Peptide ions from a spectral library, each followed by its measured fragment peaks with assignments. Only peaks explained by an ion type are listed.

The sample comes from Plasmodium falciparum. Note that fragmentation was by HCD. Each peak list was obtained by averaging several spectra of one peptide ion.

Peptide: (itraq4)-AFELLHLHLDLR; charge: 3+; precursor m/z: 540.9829
- 145.108 <146> = intact tag
- 158.092 <99> = y1-NH3
- 175.119 <359> = y1
- 223.155 <79> = int LH-CO
- 251.150 <190> = int LH
- 271.176 <128> = y2-NH3
- 288.203 <999> = y2
- 366.177 <70> = int HLD
- 403.226 <65> = y3
- 492.258 <560> = b3
- 516.316 <170> = y4
- 553.318 <65> = b8++
- 577.350 <139> = a4
- 605.342 <794> = b4
- 653.374 <609> = y5
- 667.373 <297> = b10++
- 718.427 <350> = b5
- 766.458 <239> = y6
- 855.478 <74> = b6
P(correct): 99%